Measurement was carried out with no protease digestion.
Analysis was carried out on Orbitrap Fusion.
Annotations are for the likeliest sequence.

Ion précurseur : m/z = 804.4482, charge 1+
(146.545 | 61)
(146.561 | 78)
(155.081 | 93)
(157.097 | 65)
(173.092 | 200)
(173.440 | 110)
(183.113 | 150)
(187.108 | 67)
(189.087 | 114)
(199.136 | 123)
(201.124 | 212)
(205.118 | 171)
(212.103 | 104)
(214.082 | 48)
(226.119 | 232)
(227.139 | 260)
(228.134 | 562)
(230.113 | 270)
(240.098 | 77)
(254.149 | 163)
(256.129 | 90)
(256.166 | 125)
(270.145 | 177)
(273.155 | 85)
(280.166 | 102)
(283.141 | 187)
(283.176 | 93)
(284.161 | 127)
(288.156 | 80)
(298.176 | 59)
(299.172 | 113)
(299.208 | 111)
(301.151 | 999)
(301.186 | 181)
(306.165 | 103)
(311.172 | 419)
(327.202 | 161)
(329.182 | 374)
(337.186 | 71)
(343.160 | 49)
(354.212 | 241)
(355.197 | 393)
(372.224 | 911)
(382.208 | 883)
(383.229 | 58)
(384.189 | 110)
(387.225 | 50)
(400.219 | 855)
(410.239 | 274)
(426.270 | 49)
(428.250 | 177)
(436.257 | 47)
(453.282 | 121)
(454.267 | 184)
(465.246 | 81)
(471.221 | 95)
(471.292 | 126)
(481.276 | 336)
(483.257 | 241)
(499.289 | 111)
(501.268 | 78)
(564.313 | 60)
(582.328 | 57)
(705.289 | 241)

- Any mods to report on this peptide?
  Nope.

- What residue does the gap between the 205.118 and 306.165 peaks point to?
  The gap is 101.047, which matches threonine (T), residue mass 101.048.

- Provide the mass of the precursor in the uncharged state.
  803.441 Da, from (m/z − 1.00728) × 1.

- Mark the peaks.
  y2 = 205.118, y3 = 306.165, b2 = 173.092, b4 = 301.151, b5 = 400.219, b6 = 499.289, y2-H2O = 187.108, y3-H2O = 288.156, y4-H2O = 387.225, b4-H2O = 283.141, b5-H2O = 382.208, b6-H2O = 481.276, b7-H2O = 582.328, a4 = 273.155, a5 = 372.224, a6 = 471.292, internal TAG-H2O = 212.103, internal AGV = 228.134, internal TAG = 230.113, internal GVV = 256.166, internal AGVV = 327.202, internal TAGV = 329.182

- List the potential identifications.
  {"ATAGVVTSV": 0.99}

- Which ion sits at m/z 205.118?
  The peak at m/z 205.118 is y2: the last 2 residues (SV), charge 1+.

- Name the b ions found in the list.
  b2, b4, b5 and b6.